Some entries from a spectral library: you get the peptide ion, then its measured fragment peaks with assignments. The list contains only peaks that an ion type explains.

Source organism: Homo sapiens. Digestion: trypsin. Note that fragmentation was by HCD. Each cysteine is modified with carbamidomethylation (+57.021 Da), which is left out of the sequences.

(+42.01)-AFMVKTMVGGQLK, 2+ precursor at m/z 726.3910
120.081 87 imm(F)
129.102 51 y1-H2O
130.086 27 y1-NH3
147.113 38 y1
228.171 11 internal-VK
243.109 5 b2-H2O
260.197 17 y2
261.123 100 b2
364.168 17 a3
392.163 85 b3
445.275 11 y4
481.278 11 y9++
491.229 21 b4
502.298 29 y5
530.812 15 y10++
596.330 19 y11++
601.362 22 y6
669.866 14 y12++
702.363 13 b6-H2O
717.391 7 p-H2O++
720.372 14 b6
732.405 31 y7
815.442 14 y8-H2O
833.453 85 y8
961.550 76 y9
1060.619 37 y10
1191.657 6 y11
Match confidence: 0.99

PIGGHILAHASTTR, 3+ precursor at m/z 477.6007
110.072 49 imm(H)
167.094 3 internal-GH-CO
175.120 12 y1
181.109 6 internal-AH-CO
183.150 100 a2
195.088 7 internal-GH
209.104 11 internal-AH
211.145 13 b2
223.156 9 internal-HI-CO
224.115 8 y4-NH3++
231.628 4 b5++
251.151 7 internal-HI
252.110 78 internal-GGH
259.141 4 y2-NH3
276.167 3 y2
280.141 3 internal-AHA
288.169 11 b6++
308.173 7 internal-GHI
322.186 5 internal-LAH
336.676 30 y6++
344.713 5 b7++
365.194 51 internal-IGGH
372.195 9 y7++
377.217 5 y3
407.556 11 y12+++
428.736 6 y8++
434.253 8 a5
445.251 9 y13+++
448.762 6 b9++
462.248 31 b5
464.248 39 y4
485.278 8 y9++
517.276 3 y5-H2O
535.286 71 y5
547.339 4 a6
553.809 17 y10++
575.332 12 b6
582.318 8 y11++
601.829 4 y12-H2O++
610.830 86 y12++
655.320 3 y6-NH3
658.371 6 y13-H2O++
667.373 43 y13++
672.344 58 y6
688.413 6 b7
726.359 4 y7-NH3
743.381 81 y7
759.449 10 b8
839.445 3 y8-NH3
856.466 97 y8
969.551 36 y9
Match confidence: 0.99